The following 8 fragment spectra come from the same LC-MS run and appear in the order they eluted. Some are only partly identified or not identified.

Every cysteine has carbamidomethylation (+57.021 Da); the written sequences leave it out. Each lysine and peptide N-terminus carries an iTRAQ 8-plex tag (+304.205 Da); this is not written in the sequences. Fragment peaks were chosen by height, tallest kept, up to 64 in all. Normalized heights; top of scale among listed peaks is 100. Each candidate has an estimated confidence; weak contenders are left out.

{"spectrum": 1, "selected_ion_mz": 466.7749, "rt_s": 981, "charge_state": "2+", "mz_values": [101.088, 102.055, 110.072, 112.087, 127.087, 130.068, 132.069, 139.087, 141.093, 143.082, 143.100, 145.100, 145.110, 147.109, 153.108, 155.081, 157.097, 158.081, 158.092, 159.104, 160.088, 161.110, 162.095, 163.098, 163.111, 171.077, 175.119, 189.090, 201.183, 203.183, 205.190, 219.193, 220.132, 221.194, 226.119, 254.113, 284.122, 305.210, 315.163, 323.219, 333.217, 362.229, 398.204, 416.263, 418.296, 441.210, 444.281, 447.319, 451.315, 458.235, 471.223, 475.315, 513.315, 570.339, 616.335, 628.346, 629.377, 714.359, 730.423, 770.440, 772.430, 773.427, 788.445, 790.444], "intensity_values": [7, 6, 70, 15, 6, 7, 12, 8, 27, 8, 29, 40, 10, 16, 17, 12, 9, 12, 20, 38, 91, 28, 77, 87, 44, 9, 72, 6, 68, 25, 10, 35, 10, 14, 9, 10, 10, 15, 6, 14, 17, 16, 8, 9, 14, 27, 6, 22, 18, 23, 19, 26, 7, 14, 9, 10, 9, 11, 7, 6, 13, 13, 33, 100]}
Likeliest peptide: unassigned

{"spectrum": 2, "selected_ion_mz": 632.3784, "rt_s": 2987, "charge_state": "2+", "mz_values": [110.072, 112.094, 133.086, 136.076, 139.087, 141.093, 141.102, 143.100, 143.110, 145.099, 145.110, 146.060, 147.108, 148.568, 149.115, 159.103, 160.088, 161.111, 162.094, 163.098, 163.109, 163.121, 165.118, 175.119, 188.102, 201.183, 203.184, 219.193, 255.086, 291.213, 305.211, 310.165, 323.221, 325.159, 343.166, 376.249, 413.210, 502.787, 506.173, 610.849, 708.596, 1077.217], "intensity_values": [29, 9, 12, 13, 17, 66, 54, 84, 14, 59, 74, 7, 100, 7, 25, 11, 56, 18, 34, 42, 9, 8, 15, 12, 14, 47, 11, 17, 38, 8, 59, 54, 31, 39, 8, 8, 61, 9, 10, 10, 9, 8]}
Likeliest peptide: no confident match

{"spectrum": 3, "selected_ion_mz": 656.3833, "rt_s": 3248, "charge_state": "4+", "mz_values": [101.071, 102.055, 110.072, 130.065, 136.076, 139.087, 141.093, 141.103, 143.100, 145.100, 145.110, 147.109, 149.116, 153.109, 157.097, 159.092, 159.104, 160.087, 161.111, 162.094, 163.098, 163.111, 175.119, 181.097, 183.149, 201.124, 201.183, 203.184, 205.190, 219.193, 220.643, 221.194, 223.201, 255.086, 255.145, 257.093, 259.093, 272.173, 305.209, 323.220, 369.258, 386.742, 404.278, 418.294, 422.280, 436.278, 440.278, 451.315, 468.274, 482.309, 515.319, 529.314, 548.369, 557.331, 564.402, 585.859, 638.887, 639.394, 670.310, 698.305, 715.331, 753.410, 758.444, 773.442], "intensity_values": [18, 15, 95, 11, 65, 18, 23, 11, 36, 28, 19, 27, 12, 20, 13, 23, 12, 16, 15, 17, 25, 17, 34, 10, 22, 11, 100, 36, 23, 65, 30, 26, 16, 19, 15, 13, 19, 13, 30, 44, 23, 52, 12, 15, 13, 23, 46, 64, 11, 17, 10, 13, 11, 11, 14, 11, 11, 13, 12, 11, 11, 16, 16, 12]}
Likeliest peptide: unknown

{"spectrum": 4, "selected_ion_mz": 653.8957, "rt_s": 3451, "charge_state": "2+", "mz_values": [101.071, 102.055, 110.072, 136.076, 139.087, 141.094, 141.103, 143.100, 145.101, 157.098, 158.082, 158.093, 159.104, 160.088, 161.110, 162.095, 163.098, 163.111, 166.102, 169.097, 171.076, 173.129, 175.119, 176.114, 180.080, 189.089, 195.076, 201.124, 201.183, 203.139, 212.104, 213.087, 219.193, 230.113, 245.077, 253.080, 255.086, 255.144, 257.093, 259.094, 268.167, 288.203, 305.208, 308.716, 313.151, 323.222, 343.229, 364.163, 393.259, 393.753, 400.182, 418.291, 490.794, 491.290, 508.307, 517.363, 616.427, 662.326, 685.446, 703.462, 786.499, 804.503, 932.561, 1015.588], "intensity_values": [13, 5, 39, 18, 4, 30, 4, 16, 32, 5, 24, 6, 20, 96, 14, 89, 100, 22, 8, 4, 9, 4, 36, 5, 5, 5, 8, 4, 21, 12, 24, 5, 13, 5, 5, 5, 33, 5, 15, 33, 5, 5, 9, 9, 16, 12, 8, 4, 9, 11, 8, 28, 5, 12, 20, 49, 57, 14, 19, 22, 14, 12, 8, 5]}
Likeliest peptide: LVVSTQTALA (0.85)
Chemical formula: C51[13C]7H103N14[15N]O18; Share of listed intensity explained: 21%; Protein: Albumin (ALB, P02769)
Annotation: 101.071 is imm(Q), 203.139 is y2, 305.208 is cleaved tag, 418.291 is b1, 517.363 is b2, 616.427 is b3, 685.446 is b4-H2O, 703.462 is b4, 786.499 is b5-H2O, 804.503 is b5, 932.561 is b6, 1015.588 is b7-H2O

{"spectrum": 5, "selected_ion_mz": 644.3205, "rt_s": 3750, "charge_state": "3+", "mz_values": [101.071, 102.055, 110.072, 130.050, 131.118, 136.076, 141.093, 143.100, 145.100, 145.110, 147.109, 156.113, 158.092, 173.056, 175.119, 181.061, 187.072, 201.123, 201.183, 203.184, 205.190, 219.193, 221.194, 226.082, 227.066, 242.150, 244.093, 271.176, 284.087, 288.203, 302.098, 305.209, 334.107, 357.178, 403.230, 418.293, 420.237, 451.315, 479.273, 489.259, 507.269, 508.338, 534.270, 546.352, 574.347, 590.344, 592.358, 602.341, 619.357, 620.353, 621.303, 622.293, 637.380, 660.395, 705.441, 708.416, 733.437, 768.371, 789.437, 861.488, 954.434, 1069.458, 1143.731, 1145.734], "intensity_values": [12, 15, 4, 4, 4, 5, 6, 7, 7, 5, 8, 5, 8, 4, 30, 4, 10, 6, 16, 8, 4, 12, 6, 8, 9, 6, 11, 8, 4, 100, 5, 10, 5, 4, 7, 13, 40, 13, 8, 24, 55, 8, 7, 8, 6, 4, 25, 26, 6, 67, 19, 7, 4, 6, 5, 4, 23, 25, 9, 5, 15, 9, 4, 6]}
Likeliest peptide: no reliable match

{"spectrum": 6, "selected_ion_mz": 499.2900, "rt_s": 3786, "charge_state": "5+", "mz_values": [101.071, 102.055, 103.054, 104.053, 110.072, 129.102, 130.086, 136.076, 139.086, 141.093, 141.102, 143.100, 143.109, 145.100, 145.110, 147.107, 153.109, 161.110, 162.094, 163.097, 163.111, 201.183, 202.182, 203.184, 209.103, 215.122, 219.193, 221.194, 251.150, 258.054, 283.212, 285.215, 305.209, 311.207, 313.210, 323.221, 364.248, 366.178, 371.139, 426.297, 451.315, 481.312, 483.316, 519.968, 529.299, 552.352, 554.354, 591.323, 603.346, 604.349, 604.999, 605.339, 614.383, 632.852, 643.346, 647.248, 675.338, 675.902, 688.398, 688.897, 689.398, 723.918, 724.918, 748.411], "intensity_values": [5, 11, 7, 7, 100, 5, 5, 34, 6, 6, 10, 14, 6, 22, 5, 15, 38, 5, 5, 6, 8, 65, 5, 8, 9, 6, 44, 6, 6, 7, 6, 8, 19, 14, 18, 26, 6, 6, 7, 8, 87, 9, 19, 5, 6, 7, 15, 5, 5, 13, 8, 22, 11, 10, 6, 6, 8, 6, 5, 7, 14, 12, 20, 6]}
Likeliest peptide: unidentified

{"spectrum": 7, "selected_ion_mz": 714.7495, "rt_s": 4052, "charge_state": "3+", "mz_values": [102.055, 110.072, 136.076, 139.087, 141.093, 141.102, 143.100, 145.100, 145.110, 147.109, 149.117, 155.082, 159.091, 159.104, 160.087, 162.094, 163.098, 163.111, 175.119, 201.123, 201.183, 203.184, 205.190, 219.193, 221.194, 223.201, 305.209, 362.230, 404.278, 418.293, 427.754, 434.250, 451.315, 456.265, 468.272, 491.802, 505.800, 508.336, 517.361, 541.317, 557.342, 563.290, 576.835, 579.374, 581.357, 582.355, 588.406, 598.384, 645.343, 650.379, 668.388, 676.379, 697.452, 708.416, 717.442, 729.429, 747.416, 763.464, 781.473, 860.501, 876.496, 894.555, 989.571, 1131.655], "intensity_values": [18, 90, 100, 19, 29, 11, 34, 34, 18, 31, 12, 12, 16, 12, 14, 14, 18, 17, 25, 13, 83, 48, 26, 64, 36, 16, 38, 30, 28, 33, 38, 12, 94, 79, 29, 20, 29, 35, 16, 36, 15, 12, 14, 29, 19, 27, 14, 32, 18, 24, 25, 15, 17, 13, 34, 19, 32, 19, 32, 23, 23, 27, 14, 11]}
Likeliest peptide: VLAEHGVAALFTAPTAIR at M+1 (0.90)
Chemical formula: C91[13C]7H161N26[15N]O26; Share of listed intensity explained: 28%
Annotation: 102.055 is imm(E), 110.072 is imm(H), 175.119 is y1, 404.278 is b1, 427.754 is b5++, 456.265 is b6++, 505.800 is b7++, 517.361 is b2, 541.317 is b8++, 557.342 is y5, 576.835 is b9++, 588.406 is b3, 708.416 is precursor-H2O+++, 717.442 is b4, 729.429 is y7, 876.496 is y8, 989.571 is y9, 1131.655 is y11

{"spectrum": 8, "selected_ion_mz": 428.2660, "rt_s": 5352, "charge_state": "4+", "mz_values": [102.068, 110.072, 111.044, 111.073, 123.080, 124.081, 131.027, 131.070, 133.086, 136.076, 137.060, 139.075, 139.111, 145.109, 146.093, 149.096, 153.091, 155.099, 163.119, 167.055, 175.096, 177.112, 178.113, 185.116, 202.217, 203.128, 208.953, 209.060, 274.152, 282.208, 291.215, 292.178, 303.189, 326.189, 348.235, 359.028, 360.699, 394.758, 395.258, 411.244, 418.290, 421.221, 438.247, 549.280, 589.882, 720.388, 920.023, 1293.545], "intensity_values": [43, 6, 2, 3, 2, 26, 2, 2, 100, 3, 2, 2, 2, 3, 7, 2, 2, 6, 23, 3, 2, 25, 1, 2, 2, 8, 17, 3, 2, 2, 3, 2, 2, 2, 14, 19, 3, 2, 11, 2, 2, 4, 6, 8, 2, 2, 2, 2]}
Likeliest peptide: not identified

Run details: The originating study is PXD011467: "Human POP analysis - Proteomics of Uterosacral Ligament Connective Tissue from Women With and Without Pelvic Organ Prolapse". organism=Homo sapiens. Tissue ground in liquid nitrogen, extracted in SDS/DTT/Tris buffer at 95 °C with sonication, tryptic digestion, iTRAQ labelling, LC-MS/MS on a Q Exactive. The sample: material: uterosacral ligament connective tissue. Digestion of the proteins employed trypsin. The instrument in this experiment was Q Exactive.